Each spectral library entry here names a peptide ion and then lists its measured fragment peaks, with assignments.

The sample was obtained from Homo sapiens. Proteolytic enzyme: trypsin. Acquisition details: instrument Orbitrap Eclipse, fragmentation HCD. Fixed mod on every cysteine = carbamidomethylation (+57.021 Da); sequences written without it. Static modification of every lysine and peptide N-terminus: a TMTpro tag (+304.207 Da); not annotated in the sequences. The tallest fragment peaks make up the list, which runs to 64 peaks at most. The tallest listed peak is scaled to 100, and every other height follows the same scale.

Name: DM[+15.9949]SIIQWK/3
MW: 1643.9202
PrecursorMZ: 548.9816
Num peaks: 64
155.117 4
159.091 27 Imm-W
170.060 4
173.128 4
181.606 3
181.613 12
230.170 11
233.180 6
242.149 8 internal IQ
252.143 6
263.651 3
269.139 6
270.123 13
272.656 7
277.648 5
280.108 3
284.142 22
286.653 6
295.166 3
297.134 3
298.118 3
304.655 4
305.214 11 intact tag
309.647 6
310.690 12 y2-NH3 2+
313.660 6
318.652 15
327.166 5
327.657 8
329.198 7
361.197 17
370.202 7
374.227 24
388.288 5
420.241 36 b1
450.318 5
451.319 92 y1
503.278 8 b2-CH4SO
562.315 7
567.276 35 b2
572.299 9
590.310 31 b3-CH4SO
626.313 15 a3
636.298 43 b3-H2O
636.396 3
637.399 74 y2
653.306 5
654.308 100 b3
675.399 15
685.383 4
703.394 23 b4-CH4SO
739.397 23 a4
747.447 7 y3-H2O
748.431 23 y3-NH3
749.380 10 b4-H2O
765.457 15 y3
766.389 3
767.392 53 b4
788.483 3
816.478 9 b5-CH4SO
843.504 4
878.542 7 y4
880.476 10 b5
1008.533 5 b6
Certainty: 99%

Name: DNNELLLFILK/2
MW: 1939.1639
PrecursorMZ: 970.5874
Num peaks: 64
120.080 4 Imm-F
173.149 3
181.612 9
227.175 7 internal LL
229.092 3 internal NN
230.169 29
232.176 4
233.164 5 internal LF-CO
233.179 7
261.159 6 internal LF
305.213 18 intact tag
322.240 3
340.258 3 internal LLL
348.256 3
357.176 4 internal NEL
358.134 5 internal NNE
374.243 10 internal LLF
388.287 8
389.187 9
420.240 33 b1
445.729 7
451.319 56 y1
454.192 3
471.218 4 internal NNEL
487.326 4 internal LLLF
502.271 5
506.288 3 a2
534.283 13 b2
564.402 42 y2
605.225 3
620.330 7 a3
648.325 23 b3
677.486 20 y3
749.372 25 a4
759.357 3 b4-H2O
760.340 5 b4-NH3
776.366 3
777.367 93 b4
824.554 24 y4
845.429 4
862.456 19 a5
872.440 3 b5-H2O
873.425 8 b5-NH3
889.452 4
890.450 100 b5
937.637 15 y5
962.072 3 precursor-NH3 2+
975.539 15 a6
985.523 5 b6-H2O
986.507 10 b6-NH3
1002.537 4
1003.534 91 b6
1050.720 10 y6
1088.623 6 a7
1098.607 3 b7-H2O
1099.591 6 b7-NH3
1116.618 59 b7
1163.804 4 y7
1235.691 7 a8
1246.661 4 b8-NH3
1263.686 29 b8
1376.769 9 b9
1489.852 3 b10
1785.043 3
Certainty: 99%